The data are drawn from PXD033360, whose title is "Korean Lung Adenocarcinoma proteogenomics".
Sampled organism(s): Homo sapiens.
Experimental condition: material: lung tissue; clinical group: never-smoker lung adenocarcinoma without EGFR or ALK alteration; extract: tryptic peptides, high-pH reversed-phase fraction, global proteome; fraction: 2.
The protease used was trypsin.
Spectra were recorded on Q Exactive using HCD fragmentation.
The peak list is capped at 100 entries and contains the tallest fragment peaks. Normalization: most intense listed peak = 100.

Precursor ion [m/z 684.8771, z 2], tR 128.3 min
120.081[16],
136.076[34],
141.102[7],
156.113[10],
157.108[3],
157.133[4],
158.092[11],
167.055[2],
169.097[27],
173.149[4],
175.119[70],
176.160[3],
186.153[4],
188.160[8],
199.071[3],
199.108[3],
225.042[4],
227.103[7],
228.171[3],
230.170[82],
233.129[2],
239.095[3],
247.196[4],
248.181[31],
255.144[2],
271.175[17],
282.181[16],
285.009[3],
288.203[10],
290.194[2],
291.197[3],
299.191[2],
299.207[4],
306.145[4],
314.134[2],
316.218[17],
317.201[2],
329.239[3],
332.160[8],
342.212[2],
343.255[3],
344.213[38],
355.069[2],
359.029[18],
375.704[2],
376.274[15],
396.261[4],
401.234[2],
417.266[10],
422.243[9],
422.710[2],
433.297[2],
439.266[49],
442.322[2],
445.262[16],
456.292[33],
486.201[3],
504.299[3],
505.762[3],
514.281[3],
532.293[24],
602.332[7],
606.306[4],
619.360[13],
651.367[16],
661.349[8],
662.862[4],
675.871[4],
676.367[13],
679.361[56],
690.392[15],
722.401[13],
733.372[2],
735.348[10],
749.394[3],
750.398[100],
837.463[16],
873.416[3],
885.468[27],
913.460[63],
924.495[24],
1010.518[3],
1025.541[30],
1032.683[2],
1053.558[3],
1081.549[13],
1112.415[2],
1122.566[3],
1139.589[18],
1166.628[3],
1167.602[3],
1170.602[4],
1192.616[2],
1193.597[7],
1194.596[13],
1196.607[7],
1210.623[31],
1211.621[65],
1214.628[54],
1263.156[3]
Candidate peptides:
* (tmt)-NTSFAYPAIR, 99%
Formula: C60[13C]4H98N15[15N]O17
Calculated mass: 1367.7400 Da
Precursor mass error: -0.3 ppm
Explained intensity: 68%
Protein: Small ribosomal subunit protein mS29 (DAP3, P51398)
Position in protein: 114-123
Species: Homo sapiens
Observed mass: 1367.740 Da
Fragment ions: F immonium at 120.081, Y immonium at 136.076, PA-CO internal at 141.102, y1-H2O at 157.108, y1-NH3 at 158.092, PA internal at 169.097, y1 at 175.119, cleaved tag at 230.170, y2-NH3 at 271.175, PAI internal at 282.181, y2 at 288.203, SFA internal at 306.145, a1 at 316.218, AYP internal at 332.160, y3-NH3 at 342.212, b1 at 344.213, a2 at 417.266, y4-NH3 at 439.266, b2 at 445.262, y4 at 456.292, a3 at 504.299, b3-H2O at 514.281, b3 at 532.293, y5-NH3 at 602.332, y5 at 619.360, a4 at 651.367, b4-H2O at 661.349, parent-H2O^2 at 675.871, parent-NH3^2 at 676.367, b4 at 679.361, y6 at 690.392, a5 at 722.401, b5-NH3 at 733.372, b5 at 750.398, y7 at 837.463, a6 at 885.468, b6 at 913.460, y8 at 924.495, b7 at 1010.518, y9 at 1025.541, a8 at 1053.558, b8 at 1081.549